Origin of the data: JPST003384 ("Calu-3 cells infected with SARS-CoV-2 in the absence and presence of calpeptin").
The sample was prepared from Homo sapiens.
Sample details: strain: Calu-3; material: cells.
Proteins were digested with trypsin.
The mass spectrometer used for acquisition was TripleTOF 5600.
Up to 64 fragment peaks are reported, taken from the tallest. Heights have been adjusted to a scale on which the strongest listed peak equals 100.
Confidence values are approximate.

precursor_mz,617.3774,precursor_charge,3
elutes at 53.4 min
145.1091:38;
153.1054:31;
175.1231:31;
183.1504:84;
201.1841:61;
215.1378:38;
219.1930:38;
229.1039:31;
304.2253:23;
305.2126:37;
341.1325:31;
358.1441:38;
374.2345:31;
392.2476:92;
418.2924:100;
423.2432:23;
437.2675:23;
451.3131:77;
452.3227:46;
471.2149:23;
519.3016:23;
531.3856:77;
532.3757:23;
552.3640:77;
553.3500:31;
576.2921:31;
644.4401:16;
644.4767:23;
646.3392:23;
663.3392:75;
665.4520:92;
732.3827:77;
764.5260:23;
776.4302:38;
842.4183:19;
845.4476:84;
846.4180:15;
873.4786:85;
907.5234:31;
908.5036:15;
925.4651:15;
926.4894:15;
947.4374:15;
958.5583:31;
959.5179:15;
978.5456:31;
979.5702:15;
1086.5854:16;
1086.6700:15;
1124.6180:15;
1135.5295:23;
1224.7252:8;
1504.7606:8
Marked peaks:
- y1 +K[+304.2054], 451.3131
- y2 +T, 552.3640
- y3 +L, 665.4520
- y4 +V, 764.5260
- b1 +[+304.2054]-S, 392.2476
- b5, 732.3827
- b7 +LL, 958.5583
- tag ion, 305.2126
Best hit: [+304.2054]-SPGADLLQVLTK[+304.2054]
Confidence: 99%
Alternatives: none found
Calculated mass: 1849.1134 Da
Intensity explained: 25%
Backbone bonds with an ion: 7 of 11
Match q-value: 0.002
Protein: Triokinase/FMN cyclase (TKFC, Q3LXA3)
Precursor neutral mass: 1849.110 Da
Stretches of unproven order: P2-D5